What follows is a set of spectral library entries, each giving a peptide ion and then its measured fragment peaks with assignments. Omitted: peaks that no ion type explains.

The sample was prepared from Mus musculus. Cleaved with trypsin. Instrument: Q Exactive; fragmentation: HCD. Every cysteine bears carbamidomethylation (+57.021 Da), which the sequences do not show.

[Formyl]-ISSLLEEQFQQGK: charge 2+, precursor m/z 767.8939
114.091	4	a1
120.081	15	imm F
129.102	15	y1-H2O
130.086	5	y1-NH3
142.086	2	b1
147.113	7	y1
186.087	2	QG internal
186.124	5	y2-H2O
187.108	2	y2-NH3
199.181	6	LL-CO internal
201.123	13	a2
204.134	28	y2
211.108	9	b2-H2O
215.139	5	LE-CO internal
227.175	4	LL internal
229.118	9	b2
240.098	5	EQ-H2O internal
241.081	5	EE-H2O internal
243.134	9	LE internal
257.123	3	QQ internal
258.107	5	EQ internal
259.092	2	EE internal
276.135	9	QF internal
288.155	4	a3
298.140	100	b3-H2O
314.181	13	y3-H2O
315.165	17	y3-NH3
316.150	35	b3
332.193	26	y3
356.218	2	LLE internal
372.179	3	LEE internal
401.240	5	a4
404.192	6	QFQ internal
411.224	72	b4-H2O
429.235	44	b4
442.241	10	y4-H2O
443.225	17	y4-NH3
460.252	15	y4
500.236	4	LEEQ internal
524.309	2	b5-H2O
532.254	2	QFQQ internal
533.236	2	EQFQ internal
534.220	3	EEQF internal
542.319	18	b5
590.293	5	y5-NH3
607.320	23	y5
653.349	3	b6-H2O
671.362	4	b6
718.353	9	y6-NH3
735.378	13	y6
846.408	6	y7-H2O
847.402	6	y7-NH3
864.421	27	y7
975.453	8	y8-H2O
976.440	9	y8-NH3
993.463	42	y8
1075.529	2	b9
1089.527	7	y9-NH3
1106.548	35	y9
1219.638	4	y10
Conf.: fairly confident, 90%

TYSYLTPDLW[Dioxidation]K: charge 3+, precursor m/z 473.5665
129.103	48	y1-H2O
130.086	18	y1-NH3
136.076	100	imm Y
147.113	19	y1
237.123	69	a2
247.107	4	b2-H2O
265.118	28	b2
326.170	23	PDL internal
334.140	41	b3-H2O
345.678	5	y5++
347.172	23	y2-H2O
348.159	11	y2-NH3
352.150	19	b3
364.187	4	SYL internal
365.182	14	y2
465.237	5	SYLT internal
478.268	13	y3
497.202	13	b4-H2O
515.217	4	b4
593.292	4	y4
690.343	19	y5
729.348	9	b6
Conf.: fairly confident, 90%